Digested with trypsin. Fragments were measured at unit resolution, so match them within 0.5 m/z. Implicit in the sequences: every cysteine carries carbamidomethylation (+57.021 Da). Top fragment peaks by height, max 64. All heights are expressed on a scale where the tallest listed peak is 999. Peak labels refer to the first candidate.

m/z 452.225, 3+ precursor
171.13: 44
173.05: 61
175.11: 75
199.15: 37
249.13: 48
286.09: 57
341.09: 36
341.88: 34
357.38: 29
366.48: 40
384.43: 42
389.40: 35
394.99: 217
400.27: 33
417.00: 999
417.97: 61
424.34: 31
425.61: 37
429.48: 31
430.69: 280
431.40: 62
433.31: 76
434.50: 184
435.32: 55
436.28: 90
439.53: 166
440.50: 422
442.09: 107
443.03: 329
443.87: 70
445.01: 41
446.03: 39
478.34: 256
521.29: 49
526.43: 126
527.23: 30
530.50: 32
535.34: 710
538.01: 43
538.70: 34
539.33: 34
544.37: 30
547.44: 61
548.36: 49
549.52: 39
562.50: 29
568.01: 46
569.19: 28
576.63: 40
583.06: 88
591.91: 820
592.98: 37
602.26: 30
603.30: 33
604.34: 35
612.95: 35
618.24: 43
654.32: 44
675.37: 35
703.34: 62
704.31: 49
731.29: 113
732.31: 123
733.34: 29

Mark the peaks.
y8(2+) at 434.50, y9(2+) +S at 478.34, y10(2+) +N at 535.34, y11(2+) +I at 591.91, y11(3+) at 394.99, b2 +GD at 173.05, b3 +I at 286.09, b4 +N at 400.27, y10-H2O(2+) at 526.43, y5 or y11-H2O(2+) at 583.06

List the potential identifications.
GDINSADVDHAIK
Conf.: 99%

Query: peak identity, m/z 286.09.
The signal at m/z 286.09 is annotated b3: the first 3 residues (GDI), charge 1+.

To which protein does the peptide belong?
Latrophilin-2 (CGI_10018684, K1RZC1), residues 1684 to 1696 (other genes whose proteins hold it: 1).